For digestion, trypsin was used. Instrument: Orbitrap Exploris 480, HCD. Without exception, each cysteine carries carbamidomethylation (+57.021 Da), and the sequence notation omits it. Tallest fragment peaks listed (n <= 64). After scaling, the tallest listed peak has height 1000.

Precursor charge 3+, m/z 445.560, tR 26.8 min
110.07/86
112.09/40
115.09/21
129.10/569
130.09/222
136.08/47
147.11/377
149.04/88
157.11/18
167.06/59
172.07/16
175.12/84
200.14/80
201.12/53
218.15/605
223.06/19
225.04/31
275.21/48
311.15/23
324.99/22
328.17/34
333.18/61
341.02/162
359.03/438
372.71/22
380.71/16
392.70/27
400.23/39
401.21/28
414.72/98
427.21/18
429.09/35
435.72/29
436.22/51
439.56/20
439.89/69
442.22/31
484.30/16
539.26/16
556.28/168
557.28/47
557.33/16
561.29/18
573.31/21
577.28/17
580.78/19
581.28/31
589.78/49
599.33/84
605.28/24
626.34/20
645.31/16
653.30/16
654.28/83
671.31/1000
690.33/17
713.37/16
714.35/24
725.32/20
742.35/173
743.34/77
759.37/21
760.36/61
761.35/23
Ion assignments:
y1 +R 175.12
y3 +PQ 400.23
y11 2+ 589.78
b3 +RNG 328.17
b5 +GG 442.22
b6 +Y 605.28
b11 2+ 580.78
y1-H2O 157.11
y5-NH3 626.34
y6-NH3 713.37
y11-NH3 2+ 581.28
b3-NH3 311.15
a6 577.28
parent-H2O 3+ 439.56
parent-NH3 3+ 439.89
immonium R-NH3 112.09
immonium Y 136.08
Putative peptide: RNGGGYSSRPQR
Confidence: likely